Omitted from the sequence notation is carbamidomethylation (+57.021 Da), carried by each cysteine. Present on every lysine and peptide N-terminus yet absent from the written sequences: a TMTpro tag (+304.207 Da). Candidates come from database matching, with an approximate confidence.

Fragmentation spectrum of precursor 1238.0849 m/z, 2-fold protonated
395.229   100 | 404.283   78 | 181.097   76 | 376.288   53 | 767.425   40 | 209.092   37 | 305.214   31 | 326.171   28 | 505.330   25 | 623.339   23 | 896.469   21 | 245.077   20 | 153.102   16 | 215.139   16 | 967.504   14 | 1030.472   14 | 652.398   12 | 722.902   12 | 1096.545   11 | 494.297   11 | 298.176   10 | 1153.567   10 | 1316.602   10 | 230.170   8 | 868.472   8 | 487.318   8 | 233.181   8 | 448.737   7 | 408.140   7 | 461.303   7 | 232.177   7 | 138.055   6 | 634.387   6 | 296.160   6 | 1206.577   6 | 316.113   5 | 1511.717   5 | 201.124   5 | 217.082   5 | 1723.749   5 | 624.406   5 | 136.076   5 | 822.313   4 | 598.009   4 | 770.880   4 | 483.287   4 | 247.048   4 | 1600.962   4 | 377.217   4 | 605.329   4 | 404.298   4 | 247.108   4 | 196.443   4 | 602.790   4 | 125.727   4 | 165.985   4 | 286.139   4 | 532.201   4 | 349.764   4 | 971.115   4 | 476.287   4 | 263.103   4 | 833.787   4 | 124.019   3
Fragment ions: [(215.139, "y2+ +PV"), (404.283, "b1+ +V"), (505.330, "b2+ +T"), (652.398, "b3+ +F"), (767.425, "b4+ +D"), (896.469, "b5+ +E"), (967.504, "b6+ +A"), (1096.545, "b7+ +E"), (1153.567, "b8+ +G"), (298.176, "y3-CH4SO+"), (395.229, "y4-CH4SO+"), (494.297, "y5-CH4SO+"), (623.339, "y6-CH4SO+"), (1030.472, "y9-CH4SO+"), (487.318, "b2-H2O+"), (634.387, "b3-H2O+"), (376.288, "a1+"), (624.406, "a3+"), (868.472, "a5+"), (286.139, "GLD internal"), (316.113, "DEA internal"), (326.171, "EVP internal"), (408.140, "DEY internal"), (136.076, "immonium Y"), (305.214, "intact tag")]
Potential peptides:
- VTFDEAEGLDEYDEVPM[Oxidation]PV (prob. 90%)
Mods: oxidation on M17; Chemical formula: C103[13C]7H164N20[15N]2O40S; Theoretical neutral mass: 2474.1371 Da; Precursor error: +7.3 ppm; Intensity explained: 63%; Cleavages seen: 9 of 18; Precursor neutral mass: 2474.155 Da

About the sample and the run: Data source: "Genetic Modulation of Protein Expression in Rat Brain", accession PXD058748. The biological source of the sample is Rattus norvegicus. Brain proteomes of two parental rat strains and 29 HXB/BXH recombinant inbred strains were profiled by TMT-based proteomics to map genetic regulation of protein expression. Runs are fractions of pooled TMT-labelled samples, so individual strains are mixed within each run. Experimental condition: material: whole brain. Enzymatic digestion was performed using trypsin. Acquisition: HCD on Orbitrap Fusion.